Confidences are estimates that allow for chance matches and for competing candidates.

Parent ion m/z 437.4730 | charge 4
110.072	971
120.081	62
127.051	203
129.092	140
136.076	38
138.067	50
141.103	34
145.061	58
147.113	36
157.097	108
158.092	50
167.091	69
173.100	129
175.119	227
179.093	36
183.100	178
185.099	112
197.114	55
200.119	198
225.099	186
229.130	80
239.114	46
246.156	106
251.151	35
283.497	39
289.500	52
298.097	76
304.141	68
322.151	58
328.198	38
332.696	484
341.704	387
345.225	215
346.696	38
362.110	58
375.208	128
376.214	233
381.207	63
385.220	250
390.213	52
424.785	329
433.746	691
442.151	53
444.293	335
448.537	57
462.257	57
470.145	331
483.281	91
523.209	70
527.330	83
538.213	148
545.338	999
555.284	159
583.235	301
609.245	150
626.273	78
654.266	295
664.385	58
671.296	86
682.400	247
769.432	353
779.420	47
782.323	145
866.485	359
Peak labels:
- y1, 175.119
- y2, 246.156
- y3, 345.225
- y4, 444.293
- y5, 545.338
- y6, 682.400
- y6 2+, 341.704
- y7, 769.432
- y7 2+, 385.220
- y8, 866.485
- y8 2+, 433.746
- y8 3+, 289.500
- y9 2+, 483.281
- b3, 470.145
- b4, 583.235
- b5, 654.266
- b6, 782.323
- y1-NH3, 158.092
- y2-NH3, 229.130
- y3-NH3, 328.198
- y5-H2O, 527.330
- y6-H2O, 664.385
- y6-H2O 2+, 332.696
- y7-H2O 2+, 376.214
- a1, 145.061
- a3, 442.151
- a5, 626.273
- int. SH, 225.099
- int. HT, 239.114
- int. HL, 251.151
- int. C(+57.02)H, 298.097
- int. PSH-H2O, 304.141
- int. PSH, 322.151
- Imm-H, 110.072
Assignment: (+57.02)-DC(+57.02)HLAQVPSHTVVAR
Estimated probability: 35%
Runners-up: DC(+57.02)H(+57.02)LAQVPSHTVVAR (35%); D(+57.02)C(+57.02)HLAQVPSHTVVAR (5%); something unlisted (25%)

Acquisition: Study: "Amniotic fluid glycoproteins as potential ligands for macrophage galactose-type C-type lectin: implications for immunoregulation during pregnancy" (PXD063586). The origin of the sample is Homo sapiens. Conditions of this sample: material: amniotic fluid. Cleaved with trypsin. The spectra were recorded on Orbitrap Exploris 480.